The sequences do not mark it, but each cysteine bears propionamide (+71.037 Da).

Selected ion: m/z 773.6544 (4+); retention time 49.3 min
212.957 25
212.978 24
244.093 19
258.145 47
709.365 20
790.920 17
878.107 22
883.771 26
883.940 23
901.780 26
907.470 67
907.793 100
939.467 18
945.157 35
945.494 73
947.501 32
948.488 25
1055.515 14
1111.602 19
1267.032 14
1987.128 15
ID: SGLLAGDRLVEVNGENVEKETHQQVVNR via the M+1 peak
Confidence: weak
Other candidates: SGLLAGDRLVEVN(+0.98)GENVEKETHQQVVNR [weak]
From protein: Na(+)/H(+) exchange regulatory cofactor NHE-RF1 (NHERF1, Q3SZK8) | Organism: Bos taurus
Interpreted peaks (best match):
212.957 25 none
212.978 24 none
244.093 19 int. AGD
258.145 47 b3
709.365 20 none
790.920 17 y13++
878.107 22 none
883.771 26 y23+++
883.940 23 y15++
901.780 26 b25+++
907.470 67 y24+++
907.793 100 none
939.467 18 none
945.157 35 y25+++
945.494 73 y25+++ 13C
947.501 32 none
948.488 25 none
1055.515 14 none
1111.602 19 b11
1267.032 14 none
1987.128 15 none

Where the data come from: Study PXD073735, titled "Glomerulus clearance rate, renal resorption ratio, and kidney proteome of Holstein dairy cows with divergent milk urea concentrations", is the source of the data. The material is from Bos taurus. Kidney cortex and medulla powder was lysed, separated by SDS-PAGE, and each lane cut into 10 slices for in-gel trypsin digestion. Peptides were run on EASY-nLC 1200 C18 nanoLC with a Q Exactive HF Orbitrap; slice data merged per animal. Recorded for this sample: strain: German Holstein; material: kidney cortex and medulla; medium: total mixed ration, 15% crude protein. enzyme=trypsin. Recorded on Q Exactive HF.